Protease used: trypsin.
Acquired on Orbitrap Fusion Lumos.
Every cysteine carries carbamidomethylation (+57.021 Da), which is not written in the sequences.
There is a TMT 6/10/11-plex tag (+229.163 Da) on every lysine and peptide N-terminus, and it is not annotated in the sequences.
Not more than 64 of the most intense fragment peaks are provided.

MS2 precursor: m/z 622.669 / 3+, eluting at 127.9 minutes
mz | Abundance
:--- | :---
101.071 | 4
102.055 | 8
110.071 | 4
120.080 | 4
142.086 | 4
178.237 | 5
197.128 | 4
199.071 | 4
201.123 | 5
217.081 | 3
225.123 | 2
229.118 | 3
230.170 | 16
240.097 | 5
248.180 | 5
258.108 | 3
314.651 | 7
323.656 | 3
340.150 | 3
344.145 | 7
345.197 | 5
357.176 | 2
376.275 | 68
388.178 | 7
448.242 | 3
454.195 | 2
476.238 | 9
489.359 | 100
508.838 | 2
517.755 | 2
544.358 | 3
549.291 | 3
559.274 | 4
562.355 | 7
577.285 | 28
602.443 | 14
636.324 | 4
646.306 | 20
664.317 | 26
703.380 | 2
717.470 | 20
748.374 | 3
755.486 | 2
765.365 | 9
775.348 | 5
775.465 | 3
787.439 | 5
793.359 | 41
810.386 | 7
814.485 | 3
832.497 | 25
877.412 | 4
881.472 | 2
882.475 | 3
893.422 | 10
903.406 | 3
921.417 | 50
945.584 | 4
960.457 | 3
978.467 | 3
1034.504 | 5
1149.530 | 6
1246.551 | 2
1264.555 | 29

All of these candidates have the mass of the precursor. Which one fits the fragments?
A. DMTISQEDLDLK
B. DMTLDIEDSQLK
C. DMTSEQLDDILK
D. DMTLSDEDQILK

Choice C, DMTSEQLDDILK.

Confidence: confident
Peak labels: 101.071 is Q immonium | 102.055 is E immonium | 199.071 is int(SE-H2O) | 201.123 is int(LD-CO) | 217.081 is int(SE) | 229.118 is int(LD) | 230.170 is intact tag | 240.097 is int(EQ-H2O) | 258.108 is int(EQ) | 344.145 is int(LDD) | 345.197 is b1 | 357.176 is int(QLD) | 376.275 is y1 | 448.242 is a2 | 476.238 is b2 | 489.359 is y2 | 549.291 is a3 | 559.274 is b3-H2O | 577.285 is b3 | 602.443 is y3 | 636.324 is a4 | 646.306 is b4-H2O | 664.317 is b4 | 717.470 is y4 | 765.365 is a5 | 775.348 is b5-H2O | 793.359 is b5 | 814.485 is y5-H2O | 832.497 is y5 | 893.422 is a6 | 903.406 is b6-H2O | 921.417 is b6 | 945.584 is y6 | 1034.504 is b7 | 1149.530 is b8 | 1246.551 is b9-H2O | 1264.555 is b9